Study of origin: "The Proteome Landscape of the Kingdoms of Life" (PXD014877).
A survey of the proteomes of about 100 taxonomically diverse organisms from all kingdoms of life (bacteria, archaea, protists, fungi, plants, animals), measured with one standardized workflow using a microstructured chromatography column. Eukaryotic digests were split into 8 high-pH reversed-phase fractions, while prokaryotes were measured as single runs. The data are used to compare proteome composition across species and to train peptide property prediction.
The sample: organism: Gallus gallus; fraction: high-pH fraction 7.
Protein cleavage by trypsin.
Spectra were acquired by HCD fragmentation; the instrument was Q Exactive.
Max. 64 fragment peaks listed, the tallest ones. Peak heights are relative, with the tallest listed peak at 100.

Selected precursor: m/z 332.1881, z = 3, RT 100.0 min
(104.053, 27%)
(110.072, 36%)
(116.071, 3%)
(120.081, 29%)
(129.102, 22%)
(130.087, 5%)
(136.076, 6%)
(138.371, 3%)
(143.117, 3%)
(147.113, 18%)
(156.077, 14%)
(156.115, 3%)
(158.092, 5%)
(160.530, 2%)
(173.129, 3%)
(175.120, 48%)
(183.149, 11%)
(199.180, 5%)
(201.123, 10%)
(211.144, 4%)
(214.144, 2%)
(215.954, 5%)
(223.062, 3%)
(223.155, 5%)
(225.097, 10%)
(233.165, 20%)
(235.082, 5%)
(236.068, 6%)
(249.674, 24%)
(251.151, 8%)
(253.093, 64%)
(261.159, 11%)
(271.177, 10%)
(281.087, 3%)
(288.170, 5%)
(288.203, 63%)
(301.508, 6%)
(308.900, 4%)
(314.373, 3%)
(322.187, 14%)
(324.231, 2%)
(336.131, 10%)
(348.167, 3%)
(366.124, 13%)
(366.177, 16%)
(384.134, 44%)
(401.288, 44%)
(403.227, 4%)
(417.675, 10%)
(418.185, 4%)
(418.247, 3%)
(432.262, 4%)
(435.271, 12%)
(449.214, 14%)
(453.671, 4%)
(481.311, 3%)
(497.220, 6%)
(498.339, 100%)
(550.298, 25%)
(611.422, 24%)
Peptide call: MDHLPLLR
Match confidence: firm
Modified residues: none; Formula: C44H75N13O11S; Calculated mass: 993.5430 Da; Precursor error: -0.5 ppm; Intensity explained: 65%; Bonds covered: 6 of 7; From protein: FAST kinase domains 5 (FASTKD5, A0A8V0YX29); Protein's organism: Gallus gallus; Measured neutral mass: 993.542 Da
Peak identities: 175.120 y(1), 288.203 y(2), 401.288 y(3), 498.339 y(4), 249.674 y(4) 2+, 611.422 y(5), 432.262 y(7) 2+, 384.134 b(3), 497.220 b(4), 158.092 y(1)-NH3, 271.177 y(2)-NH3, 481.311 y(4)-NH3, 366.124 b(3)-H2O, 183.149 internal LP-CO, 211.144 internal LP, 223.155 internal HL-CO, 225.097 internal DH-CO, 251.151 internal HL, 253.093 internal DH, 324.231 internal LPL, 366.177 internal DHL, 104.053 immonium M, 110.072 immonium H